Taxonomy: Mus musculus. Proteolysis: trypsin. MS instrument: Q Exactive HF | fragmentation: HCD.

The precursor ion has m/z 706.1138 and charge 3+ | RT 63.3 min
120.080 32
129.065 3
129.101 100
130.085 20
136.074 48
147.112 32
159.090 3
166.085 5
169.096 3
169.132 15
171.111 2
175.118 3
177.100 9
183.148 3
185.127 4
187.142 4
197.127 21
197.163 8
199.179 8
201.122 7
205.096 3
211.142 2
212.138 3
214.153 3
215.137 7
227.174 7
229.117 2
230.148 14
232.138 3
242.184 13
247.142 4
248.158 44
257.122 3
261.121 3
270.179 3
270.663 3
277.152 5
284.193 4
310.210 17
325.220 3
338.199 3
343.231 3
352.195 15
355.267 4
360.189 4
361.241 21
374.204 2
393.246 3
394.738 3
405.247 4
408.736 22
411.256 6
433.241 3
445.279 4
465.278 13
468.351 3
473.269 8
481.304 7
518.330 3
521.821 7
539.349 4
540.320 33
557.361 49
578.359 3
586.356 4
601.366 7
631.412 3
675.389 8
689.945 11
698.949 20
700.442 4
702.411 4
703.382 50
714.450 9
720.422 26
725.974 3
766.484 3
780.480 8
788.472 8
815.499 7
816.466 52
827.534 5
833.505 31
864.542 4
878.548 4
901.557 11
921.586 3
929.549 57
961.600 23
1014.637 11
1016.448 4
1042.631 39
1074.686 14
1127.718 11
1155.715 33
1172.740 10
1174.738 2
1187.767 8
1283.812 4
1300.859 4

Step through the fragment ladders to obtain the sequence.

Neutral mass 2115.320 Da (precursor m/z 706.1138, 3+).

y ions in order from the C-terminus, measured from water plus a proton (19.018):
y1 147.112: +128.094 = K
y2 248.158: +101.046 = T
y3 361.241: +113.083 = L/I
y5 557.361: +196.120 = a mass that would fit P + V
y6 720.422: +163.061 = Y
y7 833.505: +113.083 = L/I
y8 961.600: +128.095 = K
y9 1074.686: +113.086 = L/I
y10 1187.767: +113.081 = L/I
y11 1300.859: +113.092 = L/I
Taking the last y ion from MH+ leaves 815.47 = a gap of unknown composition

Beginning at a proton (1.007), read the b ions from the N-terminus:
b ion 540.320: +539.313 = a gap of unknown composition
b ion 703.382: +163.062 = Y
b ion 816.466: +113.084 = L/I
b ion 929.549: +113.083 = L/I
b ion 1042.631: +113.082 = L/I
b ion 1155.715: +113.084 = L/I
b ion 1283.812: +128.097 = K

Reading, N- to C-terminus: [539.313]YLLLLKLY[196.120]LTK (unresolved stretches are given as masses). L stands for leucine or isoleucine, which have the same mass.

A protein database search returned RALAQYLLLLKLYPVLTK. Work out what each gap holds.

539.313 Da is RALAQ, whose residues add up to 539.318.
196.120 Da is PV, whose residues add up to 196.121.
Peptide mass: 2115.318 Da (calculated).

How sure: 99%
Fragment ions: y(1) at 147.112, y(2) at 248.158, y(3) at 361.241, y(5) at 557.361, y(6) at 720.422, y(7) at 833.505, y(8) at 961.600, y(8)(2+) at 481.304, y(9) at 1074.686, y(10) at 1187.767, y(11) at 1300.859, b(5) at 540.320, b(5)(2+) at 270.663, b(6) at 703.382, b(6)(2+) at 352.195, b(7) at 816.466, b(7)(2+) at 408.736, b(8) at 929.549, b(8)(2+) at 465.278, b(9) at 1042.631, b(9)(2+) at 521.821, b(10) at 1155.715, b(10)(2+) at 578.359, b(11) at 1283.812, b(12)(2+) at 698.949, b(13)(2+) at 780.480, b(15)(2+) at 878.548, y(1)-H2O at 129.101, y(1)-NH3 at 130.085, y(2)-H2O at 230.148, y(3)-H2O at 343.231, y(5)-H2O at 539.349, y(5)-H2O(2+) at 270.179, y(6)-H2O at 702.411, y(7)-H2O at 815.499, b(12)-H2O(2+) at 689.945, a(6) at 675.389, a(7) at 788.472, a(8) at 901.557, a(9) at 1014.637, a(10) at 1127.718, int(PV-CO) at 169.132, int(AL) at 185.127, int(LT-CO) at 187.142, int(PV) at 197.127, int(LL-CO) at 199.179, int(LT) at 215.137, int(LL) at 227.174, int(LK) at 242.184, int(YP) at 261.121, int(YL) at 277.152, int(PVL) at 310.210, int(LLK) at 355.267, int(YPV) at 360.189, int(LYP) at 374.204, int(KLY) at 405.247, int(PVLT) at 411.256, int(LLLK) at 468.351, int(LYPV) at 473.269, int(LKLY) at 518.330, imm. Y at 136.074